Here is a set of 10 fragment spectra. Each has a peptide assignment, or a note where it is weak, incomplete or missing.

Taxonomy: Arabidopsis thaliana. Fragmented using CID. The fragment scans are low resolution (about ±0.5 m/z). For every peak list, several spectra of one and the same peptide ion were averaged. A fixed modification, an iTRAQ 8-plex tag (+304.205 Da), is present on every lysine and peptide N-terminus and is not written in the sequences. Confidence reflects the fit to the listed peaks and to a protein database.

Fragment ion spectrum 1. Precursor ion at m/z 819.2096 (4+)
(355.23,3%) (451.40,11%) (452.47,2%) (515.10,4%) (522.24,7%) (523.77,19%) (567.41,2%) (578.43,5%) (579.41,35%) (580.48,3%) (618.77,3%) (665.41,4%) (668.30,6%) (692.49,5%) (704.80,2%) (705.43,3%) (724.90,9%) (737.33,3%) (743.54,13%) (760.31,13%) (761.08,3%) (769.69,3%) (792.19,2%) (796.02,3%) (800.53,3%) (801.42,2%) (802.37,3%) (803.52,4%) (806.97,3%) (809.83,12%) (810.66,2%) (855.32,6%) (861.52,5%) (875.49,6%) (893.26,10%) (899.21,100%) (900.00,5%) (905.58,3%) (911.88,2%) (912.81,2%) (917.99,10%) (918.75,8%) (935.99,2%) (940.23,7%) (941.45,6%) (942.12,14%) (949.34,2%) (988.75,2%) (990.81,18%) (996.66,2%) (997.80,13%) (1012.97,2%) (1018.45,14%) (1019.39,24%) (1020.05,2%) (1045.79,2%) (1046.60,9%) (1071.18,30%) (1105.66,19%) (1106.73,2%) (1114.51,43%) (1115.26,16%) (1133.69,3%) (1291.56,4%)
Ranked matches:
#1 AAELKDVLAVMEDFSPEQLGAK	0.99
Modified residues: only the fixed ones
Peaks accounted for: 451.40 [y1], 452.47 [y1 iso1], 522.24 [y2], 523.77 [y7++], 579.41 [y3], 580.48 [y3 iso1], 692.49 [y4], 724.90 [b8++], 760.31 [b9++], 803.52 [y5-NH3], 809.83 [b10++], 875.49 [b11++], 940.23 [b12++], 997.80 [b13++], 1019.39 [y16++], 1046.60 [y7], 1071.18 [b14++], 1105.66 [b15-H2O++], 1114.51 [b15++], 1133.69 [y8]

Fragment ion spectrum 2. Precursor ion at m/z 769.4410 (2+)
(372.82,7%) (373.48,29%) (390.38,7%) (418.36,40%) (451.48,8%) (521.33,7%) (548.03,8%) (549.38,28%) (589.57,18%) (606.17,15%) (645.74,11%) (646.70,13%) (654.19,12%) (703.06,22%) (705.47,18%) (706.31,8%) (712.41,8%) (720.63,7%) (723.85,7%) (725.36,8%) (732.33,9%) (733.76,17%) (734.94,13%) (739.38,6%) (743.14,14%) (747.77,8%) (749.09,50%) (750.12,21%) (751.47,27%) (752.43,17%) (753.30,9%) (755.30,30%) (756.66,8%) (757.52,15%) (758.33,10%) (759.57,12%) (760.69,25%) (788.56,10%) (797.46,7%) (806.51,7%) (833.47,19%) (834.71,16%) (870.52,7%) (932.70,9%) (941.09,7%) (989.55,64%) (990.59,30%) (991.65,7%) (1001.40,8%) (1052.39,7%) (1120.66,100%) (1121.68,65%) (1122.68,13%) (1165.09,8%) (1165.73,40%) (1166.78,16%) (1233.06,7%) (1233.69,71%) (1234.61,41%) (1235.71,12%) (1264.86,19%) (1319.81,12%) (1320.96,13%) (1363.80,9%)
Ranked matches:
#1 LMGVTMLDVVR	0.99
Modified residues: only the fixed ones
Peaks accounted for: 390.38 [a1], 418.36 [b1], 521.33 [a2], 549.38 [b2], 705.47 [b4], 706.31 [b4 iso1], 732.33 [y6], 760.69 [prec-H2O++], 788.56 [b5-H2O], 806.51 [b5], 833.47 [y7], 932.70 [y8], 989.55 [y9], 990.59 [y9 iso1], 1120.66 [y10], 1121.68 [y10 iso1], 1165.73 [b8], 1166.78 [b8 iso1], 1264.86 [b9], 1363.80 [b10]

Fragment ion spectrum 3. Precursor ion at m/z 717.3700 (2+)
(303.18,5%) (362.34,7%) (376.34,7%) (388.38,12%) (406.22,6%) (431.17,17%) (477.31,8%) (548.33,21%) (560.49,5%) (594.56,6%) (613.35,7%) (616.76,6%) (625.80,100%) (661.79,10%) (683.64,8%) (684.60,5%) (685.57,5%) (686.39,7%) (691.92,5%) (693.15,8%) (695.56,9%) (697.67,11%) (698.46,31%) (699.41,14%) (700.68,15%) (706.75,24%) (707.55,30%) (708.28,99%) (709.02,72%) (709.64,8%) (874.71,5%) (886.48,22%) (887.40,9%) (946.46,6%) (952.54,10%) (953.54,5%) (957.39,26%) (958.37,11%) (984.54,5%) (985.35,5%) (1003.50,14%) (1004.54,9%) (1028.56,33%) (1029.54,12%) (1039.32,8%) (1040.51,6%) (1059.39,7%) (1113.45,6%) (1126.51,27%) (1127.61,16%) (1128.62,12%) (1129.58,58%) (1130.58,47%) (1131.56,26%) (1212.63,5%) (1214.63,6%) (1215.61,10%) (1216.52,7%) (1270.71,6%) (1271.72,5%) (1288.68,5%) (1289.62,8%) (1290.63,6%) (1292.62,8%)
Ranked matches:
#1 TAAYYQ[Deamidated]QGAR	0.98
Modified residues: deamidation on Q6
Peaks accounted for: 303.18 [y3], 362.34 [y6++], 406.22 [b1], 431.17 [y4], 477.31 [b2], 548.33 [b3], 708.28 [prec-H2O++], 886.48 [y7], 887.40 [y7 iso1], 957.39 [y8], 958.37 [y8 iso1], 1003.50 [b6], 1004.54 [b6 iso1], 1028.56 [y9], 1029.54 [y9 iso1], 1131.56 [b7]

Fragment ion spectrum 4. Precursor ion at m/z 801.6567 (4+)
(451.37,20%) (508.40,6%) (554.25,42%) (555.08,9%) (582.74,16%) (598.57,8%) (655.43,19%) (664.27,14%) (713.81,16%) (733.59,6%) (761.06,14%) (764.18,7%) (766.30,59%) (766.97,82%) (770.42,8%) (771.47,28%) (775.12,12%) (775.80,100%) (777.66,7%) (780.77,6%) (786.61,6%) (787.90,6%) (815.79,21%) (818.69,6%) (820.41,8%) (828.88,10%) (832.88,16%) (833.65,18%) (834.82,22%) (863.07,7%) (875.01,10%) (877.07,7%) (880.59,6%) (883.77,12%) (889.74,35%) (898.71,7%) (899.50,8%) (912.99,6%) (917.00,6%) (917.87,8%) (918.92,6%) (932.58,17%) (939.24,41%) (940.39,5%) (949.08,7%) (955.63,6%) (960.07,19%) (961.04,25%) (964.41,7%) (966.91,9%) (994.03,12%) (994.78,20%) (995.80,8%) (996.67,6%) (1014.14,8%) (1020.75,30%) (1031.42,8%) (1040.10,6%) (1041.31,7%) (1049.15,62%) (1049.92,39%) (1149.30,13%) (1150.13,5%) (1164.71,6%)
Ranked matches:
#1 SEETENIGYVIPTTVVSHFLTDYER	0.90
Modified residues: only the fixed ones
Peaks accounted for: 554.25 [b7++], 775.80 [y20+++], 832.88 [y14++], 889.74 [y15++], 939.24 [y16++], 1020.75 [y17++], 1049.15 [y18++], 1164.71 [b8]

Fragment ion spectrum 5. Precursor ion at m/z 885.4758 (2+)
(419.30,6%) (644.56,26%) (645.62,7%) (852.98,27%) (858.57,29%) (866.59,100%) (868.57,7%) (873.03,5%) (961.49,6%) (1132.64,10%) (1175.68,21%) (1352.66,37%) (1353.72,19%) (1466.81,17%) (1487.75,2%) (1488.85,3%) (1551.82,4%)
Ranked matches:
#1 LIITMPASM[Oxidation]STER	0.70
#2 LIITM[Oxidation]PASMSTER	0.20
Peaks accounted for (first sequence): 644.56 [b3], 645.62 [b3 iso1], 858.57 [b5-H2O], 1352.66 [y12], 1353.72 [y12 iso1], 1466.81 [b11]

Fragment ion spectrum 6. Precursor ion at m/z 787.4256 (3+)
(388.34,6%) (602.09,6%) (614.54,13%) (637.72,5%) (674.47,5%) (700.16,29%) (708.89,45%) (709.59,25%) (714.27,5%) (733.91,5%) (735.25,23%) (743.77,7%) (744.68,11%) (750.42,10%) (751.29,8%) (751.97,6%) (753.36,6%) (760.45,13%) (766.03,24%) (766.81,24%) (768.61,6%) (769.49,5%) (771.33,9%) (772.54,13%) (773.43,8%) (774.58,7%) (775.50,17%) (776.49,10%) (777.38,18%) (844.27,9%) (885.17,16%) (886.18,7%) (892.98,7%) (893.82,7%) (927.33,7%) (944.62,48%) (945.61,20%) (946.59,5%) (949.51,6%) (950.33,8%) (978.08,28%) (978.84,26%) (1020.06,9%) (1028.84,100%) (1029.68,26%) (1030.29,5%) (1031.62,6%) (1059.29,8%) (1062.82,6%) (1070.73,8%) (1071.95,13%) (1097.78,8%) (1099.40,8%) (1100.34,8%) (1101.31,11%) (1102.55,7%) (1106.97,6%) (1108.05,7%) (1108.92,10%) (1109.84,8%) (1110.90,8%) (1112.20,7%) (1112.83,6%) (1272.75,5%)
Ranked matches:
#1 TWGGRPENVN[Deamidated]AAQTTLLAR	0.75
#2 TWGGRPEN[Deamidated]VNAAQTTLLAR	0.05
#3 TWGGRPENVNAAQ[Deamidated]TTLLAR	0.05
Peaks accounted for (first sequence): 674.47 [y6], 708.89 [b10++], 744.68 [b11++], 844.27 [b13++], 885.17 [y17++], 944.62 [y9], 945.61 [y9 iso1], 978.08 [y18++], 1272.75 [y12]

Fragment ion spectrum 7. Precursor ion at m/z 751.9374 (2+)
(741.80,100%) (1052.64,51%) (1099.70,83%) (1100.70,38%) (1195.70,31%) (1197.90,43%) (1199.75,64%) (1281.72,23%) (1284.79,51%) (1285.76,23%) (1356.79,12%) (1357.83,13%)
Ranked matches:
#1 VGDYVDVK	0.90
Modified residues: only the fixed ones
Peaks accounted for: 1052.64 [b7], 1099.70 [y7], 1100.70 [y7 iso1]

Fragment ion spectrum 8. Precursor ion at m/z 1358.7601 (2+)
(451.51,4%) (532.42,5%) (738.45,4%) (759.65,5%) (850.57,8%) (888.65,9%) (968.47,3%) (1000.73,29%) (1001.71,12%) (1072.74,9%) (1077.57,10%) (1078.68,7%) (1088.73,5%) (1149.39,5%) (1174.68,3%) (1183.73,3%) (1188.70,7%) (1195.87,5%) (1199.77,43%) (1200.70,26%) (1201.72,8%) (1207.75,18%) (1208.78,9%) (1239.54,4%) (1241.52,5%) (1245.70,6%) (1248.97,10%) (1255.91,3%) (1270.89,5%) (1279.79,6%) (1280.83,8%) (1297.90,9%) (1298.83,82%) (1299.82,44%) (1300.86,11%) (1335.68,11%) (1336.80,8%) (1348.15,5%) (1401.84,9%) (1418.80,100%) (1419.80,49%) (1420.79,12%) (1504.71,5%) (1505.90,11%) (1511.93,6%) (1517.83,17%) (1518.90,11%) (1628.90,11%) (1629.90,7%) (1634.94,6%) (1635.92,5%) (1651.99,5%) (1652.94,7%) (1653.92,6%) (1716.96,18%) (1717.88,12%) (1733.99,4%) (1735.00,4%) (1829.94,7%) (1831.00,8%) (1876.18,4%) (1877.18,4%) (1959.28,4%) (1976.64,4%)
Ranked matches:
#1 VQLLEIAQVPDEHVNEFK	0.99
Modified residues: only the fixed ones
Peaks accounted for: 451.51 [y1], 532.42 [b2], 759.65 [y10++], 1000.73 [b6], 1001.71 [b6 iso1], 1077.57 [y6], 1078.68 [y6 iso1], 1188.70 [y7-H2O], 1199.77 [b8], 1200.70 [b8 iso1], 1270.89 [a9], 1280.83 [b9-H2O], 1298.83 [b9], 1299.82 [b9 iso1], 1418.80 [y9], 1419.80 [y9 iso1], 1517.83 [y10], 1518.90 [y10 iso1], 1628.90 [y11-NH3], 1629.90 [y11-NH3 iso1], 1716.96 [y12], 1717.88 [y12 iso1], 1829.94 [y13], 1831.00 [y13 iso1], 1876.18 [b14], 1877.18 [b14 iso1]

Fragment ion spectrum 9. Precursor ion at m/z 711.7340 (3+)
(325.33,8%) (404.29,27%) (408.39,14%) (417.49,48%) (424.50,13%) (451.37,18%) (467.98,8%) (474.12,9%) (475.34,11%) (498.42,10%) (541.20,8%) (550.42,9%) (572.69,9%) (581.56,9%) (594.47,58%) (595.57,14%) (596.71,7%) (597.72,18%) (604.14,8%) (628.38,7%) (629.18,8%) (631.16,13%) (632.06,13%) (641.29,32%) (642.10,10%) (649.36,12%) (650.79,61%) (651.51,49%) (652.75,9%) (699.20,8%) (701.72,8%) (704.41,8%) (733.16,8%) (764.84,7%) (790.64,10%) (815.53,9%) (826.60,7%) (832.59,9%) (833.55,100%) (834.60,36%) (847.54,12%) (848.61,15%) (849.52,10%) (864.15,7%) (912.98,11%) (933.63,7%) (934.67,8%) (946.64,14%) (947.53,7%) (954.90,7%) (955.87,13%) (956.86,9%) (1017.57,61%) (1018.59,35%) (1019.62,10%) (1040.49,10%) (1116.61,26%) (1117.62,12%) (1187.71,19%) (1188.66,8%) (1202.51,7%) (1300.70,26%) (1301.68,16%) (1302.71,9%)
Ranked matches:
#1 VMDFGSVFLPSPTK	0.99
Modified residues: only the fixed ones
Peaks accounted for: 325.33 [y3++], 404.29 [b1], 417.49 [y5++], 451.37 [y1], 474.12 [y6++], 594.47 [b8++], 649.36 [y3], 650.79 [b9++], 815.53 [y5-H2O], 833.55 [y5], 834.60 [y5 iso1], 946.64 [y6], 947.53 [y6 iso1], 1040.49 [b7], 1187.71 [b8], 1188.66 [b8 iso1], 1300.70 [b9], 1301.68 [b9 iso1]

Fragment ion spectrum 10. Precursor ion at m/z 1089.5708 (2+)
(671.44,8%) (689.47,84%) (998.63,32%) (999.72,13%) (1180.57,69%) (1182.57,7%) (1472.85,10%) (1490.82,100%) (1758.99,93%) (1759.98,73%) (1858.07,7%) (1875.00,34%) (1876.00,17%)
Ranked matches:
#1 N[Deamidated]GVIPPDATTLNYVENR	0.60
Peaks accounted for: 671.44 [b4-H2O], 689.47 [b4], 998.63 [b7], 999.72 [b7 iso1], 1180.57 [y10], 1472.85 [y13-NH3], 1758.99 [y16], 1759.98 [y16 iso1]